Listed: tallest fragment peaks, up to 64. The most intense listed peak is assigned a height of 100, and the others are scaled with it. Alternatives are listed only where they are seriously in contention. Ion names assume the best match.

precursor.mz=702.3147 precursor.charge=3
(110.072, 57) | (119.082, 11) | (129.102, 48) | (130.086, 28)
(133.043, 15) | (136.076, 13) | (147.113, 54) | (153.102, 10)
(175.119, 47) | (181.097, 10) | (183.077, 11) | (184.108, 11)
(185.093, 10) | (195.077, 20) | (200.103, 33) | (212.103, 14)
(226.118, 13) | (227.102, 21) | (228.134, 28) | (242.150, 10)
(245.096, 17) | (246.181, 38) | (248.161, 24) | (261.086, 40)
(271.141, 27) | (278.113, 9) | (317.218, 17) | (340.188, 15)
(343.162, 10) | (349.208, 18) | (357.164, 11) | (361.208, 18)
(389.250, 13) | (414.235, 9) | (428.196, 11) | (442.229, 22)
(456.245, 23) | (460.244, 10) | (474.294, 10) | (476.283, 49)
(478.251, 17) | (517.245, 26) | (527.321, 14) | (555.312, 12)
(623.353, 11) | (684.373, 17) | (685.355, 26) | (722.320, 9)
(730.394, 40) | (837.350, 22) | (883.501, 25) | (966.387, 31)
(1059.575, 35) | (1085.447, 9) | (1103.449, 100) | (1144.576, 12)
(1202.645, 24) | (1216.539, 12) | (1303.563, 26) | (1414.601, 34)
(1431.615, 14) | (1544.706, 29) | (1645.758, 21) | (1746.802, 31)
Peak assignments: 147.113: y(1) +K; 248.161: y(2) +T; 349.208: y(3) +T; 478.251: y(4) +E; 722.320: y(6) +ED; 837.350: y(7) +D; 966.387: y(8) +E; 1103.449: y(9) +H; 1216.539: y(10) +I; 1303.563: y(11) +S; 1431.615: y(12) +Q; 1544.706: y(13) +L; 1645.758: y(14) +T; 1746.802: y(15) +T; 212.103: b(2) +NP; 129.102: y(1)-18; 130.086: y(1)-17; 460.244: y(4)-18; 1085.447: y(9)-18; 1414.601: y(12)-17; 195.077: b(2)-17; 184.108: a(2); 242.150: internal LQ; 245.096: internal PM[Oxidation]; 110.072: immonium H
Hits:
1. NPM[Oxidation]TTLQSIHEDEDETTK (prob. 99%)
PTMs: oxidation on M3; Molecular formula: C85H137N23O37S; Monoisotopic mass: 2103.9266 Da; Precursor error: -2.1 ppm; Matched intensity: 46%; Cleavages seen: 15 of 17; Neutral mass: 2103.922 Da; Stretches of unproven order: N1-P2, E13-D14

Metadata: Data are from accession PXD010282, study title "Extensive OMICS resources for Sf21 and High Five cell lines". Species in the dataset: Spodoptera frugiperda and Trichoplusia ni. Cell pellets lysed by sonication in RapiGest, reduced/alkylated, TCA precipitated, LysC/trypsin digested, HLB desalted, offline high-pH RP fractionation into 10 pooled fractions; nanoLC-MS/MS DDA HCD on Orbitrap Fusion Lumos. Sample details: strain: Sf21; material: cells; extract: tryptic peptides, high pH reversed-phase prefractionated; method: MaxQuant Andromeda peak list, HCD FTMS. Cleaved with trypsin. Multiply charged fragments may be listed at their singly charged m/z, since the data were charge-deconvoluted.